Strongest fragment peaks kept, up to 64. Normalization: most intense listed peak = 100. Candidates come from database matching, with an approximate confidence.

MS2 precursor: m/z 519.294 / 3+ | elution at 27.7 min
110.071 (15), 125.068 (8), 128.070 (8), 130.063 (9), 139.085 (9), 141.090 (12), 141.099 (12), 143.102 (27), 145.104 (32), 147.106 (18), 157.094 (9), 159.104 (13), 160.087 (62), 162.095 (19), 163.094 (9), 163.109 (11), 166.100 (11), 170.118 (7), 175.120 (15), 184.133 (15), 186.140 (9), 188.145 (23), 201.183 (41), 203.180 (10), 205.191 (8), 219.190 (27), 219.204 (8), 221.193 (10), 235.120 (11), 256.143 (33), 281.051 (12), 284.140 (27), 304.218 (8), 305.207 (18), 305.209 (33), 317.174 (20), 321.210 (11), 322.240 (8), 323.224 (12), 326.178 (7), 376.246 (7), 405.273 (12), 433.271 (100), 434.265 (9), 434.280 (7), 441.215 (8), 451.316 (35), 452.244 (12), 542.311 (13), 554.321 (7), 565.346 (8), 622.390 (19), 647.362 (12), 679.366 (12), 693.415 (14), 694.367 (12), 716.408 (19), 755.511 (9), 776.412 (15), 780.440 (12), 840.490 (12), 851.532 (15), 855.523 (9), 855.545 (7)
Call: (itraq8)-QPWFAGNK(itraq8)
ID confidence: 95%
Could also be: none
Modifications: an iTRAQ 8-plex tag on the N-terminus and an iTRAQ 8-plex tag on K8
Calculated mass: 1554.8768 Da
Cleavages seen: 5 of 7
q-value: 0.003
Precursor neutral mass: 1554.860 Da
Marked peaks: 405.273 (a1) | 433.271 (b1) | 451.316 (y1) | 622.390 (y3) | 693.415 (y4) | 716.408 (b3) | 840.490 (y5)

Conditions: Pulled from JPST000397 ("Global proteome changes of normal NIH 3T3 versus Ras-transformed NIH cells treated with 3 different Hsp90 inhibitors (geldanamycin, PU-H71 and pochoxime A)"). Source organism: Mus musculus. Experimental condition: material: cultured fibroblast cells; time: 24 h treatment; medium: DMEM with 10% fetal bovine serum; mixed in run: normal NIH-3T3 and Ras-transformed NIH-3T3 cells treated with vehicle (DMSO), geldanamycin, PU-H71 or pochoxime A. The digestion used trypsin. Instrument for these spectra: TripleTOF 5600.